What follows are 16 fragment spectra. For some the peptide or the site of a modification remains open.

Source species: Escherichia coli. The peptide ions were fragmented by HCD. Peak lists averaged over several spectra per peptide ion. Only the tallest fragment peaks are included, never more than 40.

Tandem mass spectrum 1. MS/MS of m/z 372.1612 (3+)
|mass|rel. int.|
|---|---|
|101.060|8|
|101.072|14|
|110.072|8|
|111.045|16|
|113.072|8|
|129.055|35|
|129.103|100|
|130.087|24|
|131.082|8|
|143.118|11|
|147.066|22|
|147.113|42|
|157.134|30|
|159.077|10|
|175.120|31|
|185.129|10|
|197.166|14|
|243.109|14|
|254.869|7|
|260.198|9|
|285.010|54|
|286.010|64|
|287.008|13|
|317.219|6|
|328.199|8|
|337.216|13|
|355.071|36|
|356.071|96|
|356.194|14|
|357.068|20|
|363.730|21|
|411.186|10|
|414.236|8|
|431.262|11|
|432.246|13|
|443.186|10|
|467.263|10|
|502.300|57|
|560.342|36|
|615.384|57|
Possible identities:
1) TGAGMM[Oxidation]DC[Carbamidomethyl]KK 0.60
2) TGAGM[Oxidation]MDC[Carbamidomethyl]KK 0.30
Too few site-determining ions to place the modification firmly.
Fragment assignments (top candidate): 129.103 (y1-H2O); 130.087 (y1-NH3); 131.082 (a2); 147.113 (y1); 159.077 (b2); 411.186 (y7-CH4SO++); 443.186 (y7++)

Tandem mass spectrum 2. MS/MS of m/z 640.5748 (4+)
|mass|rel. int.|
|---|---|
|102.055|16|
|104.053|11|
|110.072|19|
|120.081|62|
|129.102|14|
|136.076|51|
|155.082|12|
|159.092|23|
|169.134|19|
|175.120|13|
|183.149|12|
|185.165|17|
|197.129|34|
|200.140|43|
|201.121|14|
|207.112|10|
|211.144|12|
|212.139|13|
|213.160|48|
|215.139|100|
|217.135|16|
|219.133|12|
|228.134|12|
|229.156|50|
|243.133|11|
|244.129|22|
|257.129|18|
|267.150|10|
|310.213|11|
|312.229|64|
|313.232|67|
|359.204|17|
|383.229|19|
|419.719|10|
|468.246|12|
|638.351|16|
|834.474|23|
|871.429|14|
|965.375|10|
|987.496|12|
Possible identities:
1) TRALNEEGISAWMLTGAYHVPSR 0.60
Fragment assignments: 102.055 (Imm-E); 104.053 (Imm-M); 110.072 (Imm-H); 136.076 (Imm-Y); 159.092 (Imm-W); 175.120 (y1); 359.204 (y3); 871.429 (b8); 987.496 (y9)

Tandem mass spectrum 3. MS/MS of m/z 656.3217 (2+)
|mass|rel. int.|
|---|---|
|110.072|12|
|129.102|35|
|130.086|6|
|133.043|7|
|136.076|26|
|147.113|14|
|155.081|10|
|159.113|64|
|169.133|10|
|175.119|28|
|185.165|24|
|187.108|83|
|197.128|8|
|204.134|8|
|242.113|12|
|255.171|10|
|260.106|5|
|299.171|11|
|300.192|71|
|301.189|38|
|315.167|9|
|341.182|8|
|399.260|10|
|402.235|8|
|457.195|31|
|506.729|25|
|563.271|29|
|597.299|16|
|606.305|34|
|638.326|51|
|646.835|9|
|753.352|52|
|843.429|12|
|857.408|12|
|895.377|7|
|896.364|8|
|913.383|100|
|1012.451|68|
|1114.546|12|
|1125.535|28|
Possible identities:
1) SVIVC[Carbamidomethyl]N[Deamidated]GYKDR 0.99
PTMs: carbamidomethylation on C5 and deamidation on N6
Theoretical neutral mass: 1310.6289 Da
Matched intensity: 69%
Fragment assignments: 133.043 (Imm-C(cam)); 136.076 (Imm-Y); 159.113 (a2); 175.119 (y1); 187.108 (b2); 260.106 (int. VC[Carbamidomethyl]); 300.192 (b3); 399.260 (b4); 457.195 (y7++); 506.729 (y8++); 563.271 (y9++); 638.326 (y5); 753.352 (y6); 895.377 (y7-H2O); 896.364 (y7-NH3); 913.383 (y7); 1012.451 (y8); 1125.535 (y9)

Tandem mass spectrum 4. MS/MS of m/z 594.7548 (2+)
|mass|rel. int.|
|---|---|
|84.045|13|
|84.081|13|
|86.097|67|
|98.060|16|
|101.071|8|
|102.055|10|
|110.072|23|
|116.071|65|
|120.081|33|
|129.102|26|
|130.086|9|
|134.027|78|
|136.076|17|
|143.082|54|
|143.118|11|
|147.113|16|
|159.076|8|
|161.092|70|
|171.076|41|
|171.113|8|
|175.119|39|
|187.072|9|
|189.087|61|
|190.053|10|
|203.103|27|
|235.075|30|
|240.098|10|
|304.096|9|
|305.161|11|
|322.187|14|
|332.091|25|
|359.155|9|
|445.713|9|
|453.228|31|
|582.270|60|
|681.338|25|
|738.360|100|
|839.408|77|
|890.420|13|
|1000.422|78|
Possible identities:
1) STC[Carboxymethyl]TGVEMFR 0.99
PTMs: carboxymethylation on C3
Theoretical neutral mass: 1187.4951 Da
Matched intensity: 56%
Fragment assignments: 84.045 (Imm-E-H2O); 102.055 (Imm-E); 120.081 (Imm-F); 159.076 (int. TG); 161.092 (a2); 171.076 (b2-H2O); 175.119 (y1); 189.087 (b2); 305.161 (y2-NH3); 322.187 (y2); 332.091 (b3-H2O); 453.228 (y3); 582.270 (y4); 681.338 (y5); 738.360 (y6); 839.408 (y7); 1000.422 (y8)

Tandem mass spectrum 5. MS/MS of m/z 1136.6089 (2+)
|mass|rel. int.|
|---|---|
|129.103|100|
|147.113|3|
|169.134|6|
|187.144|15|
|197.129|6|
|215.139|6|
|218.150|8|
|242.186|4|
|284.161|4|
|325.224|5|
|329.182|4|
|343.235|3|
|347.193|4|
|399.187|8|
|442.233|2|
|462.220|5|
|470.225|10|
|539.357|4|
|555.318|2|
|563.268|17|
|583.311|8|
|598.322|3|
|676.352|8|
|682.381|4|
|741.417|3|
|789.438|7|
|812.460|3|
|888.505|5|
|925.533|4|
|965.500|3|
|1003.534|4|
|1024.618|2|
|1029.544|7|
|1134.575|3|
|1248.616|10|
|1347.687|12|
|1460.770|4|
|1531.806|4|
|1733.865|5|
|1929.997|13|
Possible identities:
1) TLKPVSDAIVNMDVLITDEAK 0.99
PTMs: none
Theoretical neutral mass: 2271.2032 Da
Matched intensity: 94%
Fragment assignments: 129.103 (y1-H2O); 147.113 (y1); 187.144 (a2); 197.129 (b2-H2O); 215.139 (b2); 218.150 (y2); 242.186 (int. LK); 284.161 (int. PVS); 325.224 (b3-H2O); 329.182 (y3-H2O); 343.235 (b3); 347.193 (y3); 399.187 (int. PVSD); 462.220 (y4); 470.225 (int. PVSDA); 539.357 (b5); 563.268 (y5); 583.311 (int. PVSDAI); 676.352 (y6); 741.417 (b7); 789.438 (y7); 812.460 (b8); 888.505 (y8); 925.533 (b9); 965.500 (y18++); 1003.534 (y9); 1029.544 (y19++); 1134.575 (y10); 1248.616 (y11); 1347.687 (y12); 1460.770 (y13); 1531.806 (y14); 1733.865 (y16); 1929.997 (y18)

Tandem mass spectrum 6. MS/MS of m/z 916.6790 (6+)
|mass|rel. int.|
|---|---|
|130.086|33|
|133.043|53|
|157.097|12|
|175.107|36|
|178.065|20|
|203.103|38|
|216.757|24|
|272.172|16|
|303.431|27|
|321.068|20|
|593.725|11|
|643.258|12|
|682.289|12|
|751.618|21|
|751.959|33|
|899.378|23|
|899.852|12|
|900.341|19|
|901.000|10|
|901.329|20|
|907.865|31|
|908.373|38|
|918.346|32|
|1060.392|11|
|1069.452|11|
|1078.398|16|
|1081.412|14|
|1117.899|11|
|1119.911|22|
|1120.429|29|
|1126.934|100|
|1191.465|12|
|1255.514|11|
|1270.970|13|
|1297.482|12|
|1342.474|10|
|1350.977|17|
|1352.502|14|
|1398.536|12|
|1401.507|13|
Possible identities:
1) TTC[Carbamidomethyl]YRPSC[Carbamidomethyl]C[Carbamidomethyl]VSSC[Carbamidomethyl]C[Carbamidomethyl]RPQC[Carbamidomethyl]C[Carbamidomethyl]QSVC[Carbamidomethyl]C[Carbamidomethyl]QPTC[Carbamidomethyl]C[Carbamidomethyl]RPTC[Carbamidomethyl]C[Carbamidomethyl]ETTC[Carbamidomethyl]C[Carbamidomethyl]HPR 0.60
Fragment assignments: 133.043 (Imm-C(cam)); 175.107 (a2); 203.103 (b2); 272.172 (y2); 593.725 (b9++); 643.258 (b10++); 682.289 (b5); 751.618 (y17+++); 751.959 (y17+++ isotope); 901.000 (y20+++); 901.329 (y20+++ isotope); 1078.398 (y16++); 1117.899 (y17-H2O++); 1126.934 (y17++); 1270.970 (y19++); 1342.474 (y20-NH3++); 1350.977 (y20++)

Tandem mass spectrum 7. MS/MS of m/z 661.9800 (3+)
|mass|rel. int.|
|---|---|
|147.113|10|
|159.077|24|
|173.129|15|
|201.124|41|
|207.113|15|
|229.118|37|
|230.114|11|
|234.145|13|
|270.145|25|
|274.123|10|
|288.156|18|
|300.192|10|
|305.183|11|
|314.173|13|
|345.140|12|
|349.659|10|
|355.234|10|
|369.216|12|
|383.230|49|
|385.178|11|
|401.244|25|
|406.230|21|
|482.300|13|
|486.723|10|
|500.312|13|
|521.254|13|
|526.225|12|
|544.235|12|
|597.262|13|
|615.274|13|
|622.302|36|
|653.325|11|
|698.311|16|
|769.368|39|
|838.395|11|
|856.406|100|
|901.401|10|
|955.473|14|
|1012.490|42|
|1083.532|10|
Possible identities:
1) TGADAGAATANAGVSFTDTASK 0.99
PTMs: none
Theoretical neutral mass: 1982.9181 Da
Matched intensity: 58%
Fragment assignments: 147.113 (y1); 159.077 (b2); 230.114 (b3); 234.145 (y2); 288.156 (y3-NH3); 305.183 (y3); 345.140 (b4); 406.230 (y4); 521.254 (y5); 526.225 (b7-H2O); 544.235 (b7); 597.262 (b8-H2O); 615.274 (b8); 622.302 (y6); 698.311 (b9-H2O); 769.368 (y7); 838.395 (y8-H2O); 856.406 (y8); 901.401 (b11); 955.473 (y9); 1012.490 (y10); 1083.532 (y11)

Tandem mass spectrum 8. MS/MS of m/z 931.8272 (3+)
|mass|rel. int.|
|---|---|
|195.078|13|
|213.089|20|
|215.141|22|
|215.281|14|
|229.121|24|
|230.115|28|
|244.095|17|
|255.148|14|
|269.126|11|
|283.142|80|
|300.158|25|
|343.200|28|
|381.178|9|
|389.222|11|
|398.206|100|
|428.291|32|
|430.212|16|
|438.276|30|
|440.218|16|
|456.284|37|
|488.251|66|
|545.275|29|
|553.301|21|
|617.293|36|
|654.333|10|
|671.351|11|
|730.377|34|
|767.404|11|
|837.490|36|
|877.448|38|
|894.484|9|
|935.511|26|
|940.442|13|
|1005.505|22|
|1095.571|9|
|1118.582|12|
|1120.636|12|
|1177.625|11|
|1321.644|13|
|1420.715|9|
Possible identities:
1) TLAGLPGNLPSVTGASQ[Deamidated]ETVLGAIFPANP 0.40
2) TLAGLPGN[Deamidated]LPSVTGASQETVLGAIFPANP 0.35
3) TLAGLPGNLPSVTGASQETVLGAIFPAN[Deamidated]P 0.10
Too few site-determining ions to place the modification firmly.
Fragment assignments (top candidate): 213.089 (y2-NH3); 215.141 (b2); 230.115 (y2); 269.126 (int. PGN); 283.142 (y3-H2O); 343.200 (b4); 381.178 (y4-NH3); 389.222 (int. GAIF); 398.206 (y4); 428.291 (a5); 430.212 (int. FPAN); 438.276 (b5-H2O); 456.284 (b5); 545.275 (y5); 837.490 (b9); 1120.636 (b12)

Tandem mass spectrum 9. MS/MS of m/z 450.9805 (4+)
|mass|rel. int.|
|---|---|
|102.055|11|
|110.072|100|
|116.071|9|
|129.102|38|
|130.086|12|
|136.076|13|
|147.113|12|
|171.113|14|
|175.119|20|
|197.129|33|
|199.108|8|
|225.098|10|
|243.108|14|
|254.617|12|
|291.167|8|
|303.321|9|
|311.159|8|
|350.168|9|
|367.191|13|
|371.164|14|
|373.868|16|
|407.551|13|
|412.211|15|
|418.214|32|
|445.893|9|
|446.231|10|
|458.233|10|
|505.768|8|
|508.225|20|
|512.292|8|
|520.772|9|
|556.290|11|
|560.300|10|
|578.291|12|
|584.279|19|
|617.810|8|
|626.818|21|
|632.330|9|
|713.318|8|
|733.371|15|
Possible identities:
1) SRGFTPSRPGHLHGAHS 0.90
PTMs: none
Theoretical neutral mass: 1799.8928 Da
Matched intensity: 45%
Fragment assignments: 110.072 (Imm-H); 171.113 (int. TP-CO); 199.108 (int. TP); 225.098 (y2-H2O); 243.108 (y2); 254.617 (y5++); 311.159 (y6++); 371.164 (y4); 418.214 (y12+++); 508.225 (y5); 578.291 (y11++); 617.810 (y12-H2O++); 626.818 (y12++); 632.330 (int. PSRPGH)

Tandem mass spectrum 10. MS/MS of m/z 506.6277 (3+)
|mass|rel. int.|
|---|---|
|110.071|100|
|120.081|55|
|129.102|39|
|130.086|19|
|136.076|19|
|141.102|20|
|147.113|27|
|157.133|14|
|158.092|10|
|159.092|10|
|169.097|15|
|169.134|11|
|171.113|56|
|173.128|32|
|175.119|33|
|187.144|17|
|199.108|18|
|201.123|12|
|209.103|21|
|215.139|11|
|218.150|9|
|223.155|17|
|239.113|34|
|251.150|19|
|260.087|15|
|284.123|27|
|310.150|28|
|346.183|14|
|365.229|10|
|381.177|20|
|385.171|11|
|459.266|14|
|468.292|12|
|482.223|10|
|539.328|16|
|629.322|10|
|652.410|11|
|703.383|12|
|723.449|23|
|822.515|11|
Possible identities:
1) TPPADTLVALAHIAK 0.99
PTMs: none
Theoretical neutral mass: 1516.8613 Da
Matched intensity: 49%
Fragment assignments: 110.071 (Imm-H); 129.102 (y1-H2O); 130.086 (y1-NH3); 147.113 (y1); 171.113 (a2); 199.108 (b2); 201.123 (y2-NH3); 218.150 (y2); 284.123 (int. PAD); 381.177 (int. PPAD); 385.171 (int. PADT); 468.292 (y4); 482.223 (b5); 539.328 (y5); 652.410 (y6); 723.449 (y7); 822.515 (y8)

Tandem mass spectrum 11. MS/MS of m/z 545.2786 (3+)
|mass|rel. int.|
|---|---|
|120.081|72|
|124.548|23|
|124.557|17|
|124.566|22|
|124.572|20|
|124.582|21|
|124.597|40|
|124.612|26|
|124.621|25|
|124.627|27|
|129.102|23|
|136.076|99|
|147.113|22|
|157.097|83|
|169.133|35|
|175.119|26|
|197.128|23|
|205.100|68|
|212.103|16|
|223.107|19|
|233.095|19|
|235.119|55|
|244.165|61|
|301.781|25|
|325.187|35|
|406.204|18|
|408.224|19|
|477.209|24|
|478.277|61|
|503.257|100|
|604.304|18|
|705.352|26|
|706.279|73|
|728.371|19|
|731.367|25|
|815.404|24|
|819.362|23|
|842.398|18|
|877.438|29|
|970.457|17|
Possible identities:
1) TMPVQTVTATTPSGSR 0.90
PTMs: none
Theoretical neutral mass: 1632.8141 Da
Matched intensity: 24%
Fragment assignments: 175.119 (y1); 205.100 (a2); 233.095 (b2); 325.187 (int. PVQ); 406.204 (y4); 503.257 (y5); 604.304 (y6); 705.352 (y7); 877.438 (y9)

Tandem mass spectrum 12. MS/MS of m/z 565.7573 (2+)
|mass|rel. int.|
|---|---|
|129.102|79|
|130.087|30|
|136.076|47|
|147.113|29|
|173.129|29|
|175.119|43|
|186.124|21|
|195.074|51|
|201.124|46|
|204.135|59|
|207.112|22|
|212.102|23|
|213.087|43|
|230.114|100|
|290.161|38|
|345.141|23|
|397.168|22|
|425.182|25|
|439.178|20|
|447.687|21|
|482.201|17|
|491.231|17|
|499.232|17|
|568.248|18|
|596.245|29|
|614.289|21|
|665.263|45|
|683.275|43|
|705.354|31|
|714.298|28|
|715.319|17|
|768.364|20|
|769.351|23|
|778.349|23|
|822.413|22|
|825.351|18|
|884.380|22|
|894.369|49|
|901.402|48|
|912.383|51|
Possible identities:
1) TQDATHGNSLS 0.99
PTMs: none
Theoretical neutral mass: 1129.5000 Da
Matched intensity: 40%
Fragment assignments: 201.124 (y2-H2O); 212.102 (b2-H2O); 213.087 (b2-NH3); 230.114 (b2); 345.141 (b3); 425.182 (int. DATH); 447.687 (b9-H2O++); 614.289 (y6); 768.364 (y8-H2O); 769.351 (y8-NH3); 825.351 (b8); 884.380 (y9-NH3); 894.369 (b9-H2O); 901.402 (y9); 912.383 (b9)

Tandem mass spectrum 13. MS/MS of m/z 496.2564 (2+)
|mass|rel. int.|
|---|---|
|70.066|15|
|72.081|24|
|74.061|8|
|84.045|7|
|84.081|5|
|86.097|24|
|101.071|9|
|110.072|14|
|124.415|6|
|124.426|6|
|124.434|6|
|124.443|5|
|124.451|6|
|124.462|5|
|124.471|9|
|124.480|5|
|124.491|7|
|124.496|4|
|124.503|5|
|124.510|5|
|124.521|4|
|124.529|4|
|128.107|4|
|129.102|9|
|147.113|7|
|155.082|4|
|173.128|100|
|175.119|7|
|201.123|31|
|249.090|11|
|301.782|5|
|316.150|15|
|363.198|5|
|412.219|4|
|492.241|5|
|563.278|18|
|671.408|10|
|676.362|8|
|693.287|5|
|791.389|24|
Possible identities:
1) TVDIAESTR 0.99
PTMs: none
Theoretical neutral mass: 990.4982 Da
Matched intensity: 61%
Fragment assignments: 72.081 (Imm-V); 74.061 (a1); 84.045 (Imm-E-H2O); 86.097 (Imm-L/I); 173.128 (a2); 175.119 (y1); 201.123 (b2); 316.150 (b3); 363.198 (y3); 492.241 (y4); 563.278 (y5); 676.362 (y6); 791.389 (y7)

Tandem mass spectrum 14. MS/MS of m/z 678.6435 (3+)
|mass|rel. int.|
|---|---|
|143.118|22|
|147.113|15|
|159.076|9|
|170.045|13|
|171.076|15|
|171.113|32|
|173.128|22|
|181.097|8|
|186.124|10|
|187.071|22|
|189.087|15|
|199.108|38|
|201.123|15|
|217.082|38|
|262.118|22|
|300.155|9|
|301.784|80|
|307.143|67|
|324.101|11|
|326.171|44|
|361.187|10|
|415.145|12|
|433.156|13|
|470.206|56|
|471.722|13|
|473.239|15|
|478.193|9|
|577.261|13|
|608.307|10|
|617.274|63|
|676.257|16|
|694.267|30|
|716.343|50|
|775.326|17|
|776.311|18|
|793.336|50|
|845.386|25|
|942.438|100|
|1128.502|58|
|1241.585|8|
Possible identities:
1) TDSEFNVIGEPEVFYC[Carbamidomethyl]K 0.99
PTMs: carbamidomethylation on C16
Theoretical neutral mass: 2032.9088 Da
Matched intensity: 79%
Fragment assignments: 143.118 (int. IG-CO); 147.113 (y1); 159.076 (int. GE-CO); 171.113 (int. IG); 187.071 (int. GE); 189.087 (a2); 217.082 (b2); 262.118 (int. FN); 300.155 (int. IGE); 307.143 (y2); 324.101 (int. YC[Carbamidomethyl]); 326.171 (int. PEV); 361.187 (int. FNV); 415.145 (b4-H2O); 433.156 (b4); 470.206 (y3); 471.722 (y7++); 473.239 (int. PEVF); 478.193 (int. SEFN); 617.274 (y4); 676.257 (b6-H2O); 694.267 (b6); 716.343 (y5); 775.326 (b7-H2O); 776.311 (b7-NH3); 793.336 (b7); 845.386 (y6); 942.438 (y7); 1128.502 (y9); 1241.585 (y10)

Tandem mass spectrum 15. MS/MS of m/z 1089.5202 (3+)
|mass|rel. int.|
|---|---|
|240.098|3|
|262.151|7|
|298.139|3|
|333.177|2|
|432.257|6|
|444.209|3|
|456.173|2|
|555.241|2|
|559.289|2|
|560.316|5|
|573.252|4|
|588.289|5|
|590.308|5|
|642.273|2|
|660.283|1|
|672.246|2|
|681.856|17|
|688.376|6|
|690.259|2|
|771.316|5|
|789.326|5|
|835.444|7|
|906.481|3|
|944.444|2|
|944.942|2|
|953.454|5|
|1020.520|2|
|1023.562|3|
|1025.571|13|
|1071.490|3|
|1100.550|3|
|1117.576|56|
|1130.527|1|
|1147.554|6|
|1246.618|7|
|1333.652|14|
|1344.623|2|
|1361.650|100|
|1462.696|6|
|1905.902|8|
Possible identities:
1) TGAN[Deamidated]TWFGQLAGRVSEQESEPNAFQQGISR 0.65
2) TGANTWFGQLAGR[Deamidated]VSEQESEPNAFQQGISR 0.20
Too few site-determining ions to place the modification firmly.
Fragment assignments (top candidate): 262.151 (y2); 432.257 (y4); 444.209 (int. VSEQ); 559.289 (y10++); 560.316 (y5); 688.376 (y6); 835.444 (y7); 906.481 (y8); 944.444 (y17-H2O++); 944.942 (y17-NH3++); 953.454 (y17++); 1020.520 (y9); 1100.550 (y10-NH3); 1117.576 (y10); 1130.527 (b11-H2O); 1246.618 (y11); 1333.652 (y12); 1361.650 (b13); 1462.696 (y13); 1905.902 (y17)

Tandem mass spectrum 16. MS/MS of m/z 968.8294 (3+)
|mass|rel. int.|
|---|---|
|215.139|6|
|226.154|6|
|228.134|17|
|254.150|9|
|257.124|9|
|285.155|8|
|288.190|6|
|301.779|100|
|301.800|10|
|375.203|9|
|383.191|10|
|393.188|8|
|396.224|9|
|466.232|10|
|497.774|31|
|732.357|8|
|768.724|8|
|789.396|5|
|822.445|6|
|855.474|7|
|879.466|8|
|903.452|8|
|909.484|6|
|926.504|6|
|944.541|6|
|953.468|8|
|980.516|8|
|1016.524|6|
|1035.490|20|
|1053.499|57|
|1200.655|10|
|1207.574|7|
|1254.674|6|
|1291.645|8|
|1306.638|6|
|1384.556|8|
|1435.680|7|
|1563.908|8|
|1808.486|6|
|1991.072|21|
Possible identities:
1) TPGHPEIGYTPGVETTTGPLGQGLANAVGL 0.90
PTMs: none
Theoretical neutral mass: 2903.4665 Da
Matched intensity: 37%
Fragment assignments: 228.134 (a3); 254.150 (int. PGV); 257.124 (int. ANA); 285.155 (int. NAV); 288.190 (y3); 383.191 (int. PGVE); 393.188 (b4); 396.224 (int. PLGQ); 732.357 (b7); 789.396 (b8); 1035.490 (b10-H2O); 1053.499 (b10); 1207.574 (b12); 1306.638 (b13); 1435.680 (b14)